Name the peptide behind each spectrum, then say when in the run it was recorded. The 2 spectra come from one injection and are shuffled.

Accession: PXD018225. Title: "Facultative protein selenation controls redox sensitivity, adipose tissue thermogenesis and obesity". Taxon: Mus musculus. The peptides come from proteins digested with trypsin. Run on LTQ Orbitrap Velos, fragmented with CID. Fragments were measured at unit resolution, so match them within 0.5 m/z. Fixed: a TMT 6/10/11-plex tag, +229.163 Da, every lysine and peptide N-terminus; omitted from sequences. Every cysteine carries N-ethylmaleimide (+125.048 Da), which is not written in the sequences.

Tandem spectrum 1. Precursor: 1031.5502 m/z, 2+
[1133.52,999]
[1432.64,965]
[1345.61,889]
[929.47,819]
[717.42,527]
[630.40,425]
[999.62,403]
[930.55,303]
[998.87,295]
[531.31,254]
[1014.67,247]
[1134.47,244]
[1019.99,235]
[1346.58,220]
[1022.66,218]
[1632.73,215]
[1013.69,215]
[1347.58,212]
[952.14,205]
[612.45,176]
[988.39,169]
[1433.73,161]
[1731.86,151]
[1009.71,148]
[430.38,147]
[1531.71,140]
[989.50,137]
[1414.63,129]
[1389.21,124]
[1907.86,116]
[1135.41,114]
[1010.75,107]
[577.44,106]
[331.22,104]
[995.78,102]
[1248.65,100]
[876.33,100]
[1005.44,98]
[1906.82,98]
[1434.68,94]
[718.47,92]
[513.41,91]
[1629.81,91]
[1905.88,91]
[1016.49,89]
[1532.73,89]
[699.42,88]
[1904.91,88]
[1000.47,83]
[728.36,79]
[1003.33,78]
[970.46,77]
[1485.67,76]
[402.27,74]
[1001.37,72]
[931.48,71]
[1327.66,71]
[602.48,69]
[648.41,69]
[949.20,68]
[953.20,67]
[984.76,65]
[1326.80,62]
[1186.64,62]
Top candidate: TVTVSPDGSLCASGGK
Estimated confidence: 0.99
Other possibilities: nothing close
Marked peaks:
| m/z | ion |
|---|---|
| 331.22 | b1 |
| 402.27 | a2 |
| 430.38 | b2 |
| 513.41 | b3-H2O |
| 531.31 | b3 |
| 577.44 | y4 |
| 602.48 | a4 |
| 612.45 | b4-H2O |
| 630.40 | b4 |
| 648.41 | y5 |
| 699.42 | b5-H2O |
| 717.42 | b5 |
| 718.47 | b5 M+1 |
| 876.33 | y6 |
| 929.47 | b7 |
| 930.55 | b7 M+1 |
| 989.50 | y7 |
| 1022.66 | parent-H2O++ |
| 1133.52 | y9 |
| 1134.47 | y9 M+1 |
| 1186.64 | b10 |
| 1248.65 | y10 |
| 1327.66 | y11-H2O |
| 1345.61 | y11 |
| 1346.58 | y11 M+1 |
| 1414.63 | b11 or y12-H2O |
| 1432.64 | y12 |
| 1433.73 | y12 M+1 |
| 1485.67 | b12 |
| 1531.71 | y13 |
| 1532.73 | y13 M+1 |
| 1629.81 | b14 |
| 1632.73 | y14 |
| 1731.86 | y15 |
Elution time: 47.5 minutes

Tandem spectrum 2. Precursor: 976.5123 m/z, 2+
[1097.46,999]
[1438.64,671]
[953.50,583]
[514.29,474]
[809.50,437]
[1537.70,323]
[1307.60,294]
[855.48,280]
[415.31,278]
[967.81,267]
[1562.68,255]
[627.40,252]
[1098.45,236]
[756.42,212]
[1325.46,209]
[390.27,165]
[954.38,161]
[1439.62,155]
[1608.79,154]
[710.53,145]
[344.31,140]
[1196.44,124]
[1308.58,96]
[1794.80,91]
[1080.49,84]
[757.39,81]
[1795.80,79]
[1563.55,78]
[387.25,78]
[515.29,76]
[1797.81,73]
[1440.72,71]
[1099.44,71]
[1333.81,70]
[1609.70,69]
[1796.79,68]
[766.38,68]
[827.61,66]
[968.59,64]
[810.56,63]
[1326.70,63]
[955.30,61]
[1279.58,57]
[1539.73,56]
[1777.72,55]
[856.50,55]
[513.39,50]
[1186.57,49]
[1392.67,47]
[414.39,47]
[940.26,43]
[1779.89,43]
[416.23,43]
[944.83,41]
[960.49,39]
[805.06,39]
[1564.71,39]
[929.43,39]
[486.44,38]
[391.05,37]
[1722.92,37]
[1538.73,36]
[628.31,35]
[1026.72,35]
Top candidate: NAVIT(+27.99)VPAYFNDSQR
Estimated confidence: 0.90
Other possibilities: nothing close
Marked peaks:
| m/z | ion |
|---|---|
| 344.31 | b1 |
| 387.25 | a2 |
| 390.27 | y3 |
| 415.31 | b2 |
| 416.23 | b2 M+1 |
| 486.44 | a3 |
| 514.29 | b3 |
| 515.29 | b3 M+1 |
| 627.40 | b4 |
| 628.31 | b4 M+1 |
| 756.42 | b5 |
| 757.39 | b5 M+1 |
| 766.38 | y6 |
| 805.06 | y14++ |
| 827.61 | a6 |
| 855.48 | b6 |
| 856.50 | b6 M+1 |
| 929.43 | y7 |
| 967.81 | parent-H2O++ |
| 1080.49 | y9-NH3 |
| 1097.46 | y9 |
| 1098.45 | y9 M+1 |
| 1186.57 | b9 |
| 1196.44 | y10 |
| 1307.60 | y11-H2O |
| 1325.46 | y11 |
| 1333.81 | b10 |
| 1438.64 | y12 |
| 1439.62 | y12 M+1 |
| 1537.70 | y13 |
| 1538.73 | y13 M+1 |
| 1562.68 | b12 |
| 1563.55 | b12 M+1 |
| 1608.79 | y14 |
| 1609.70 | y14 M+1 |
| 1777.72 | b14 |
Elution time: 63.1 minutes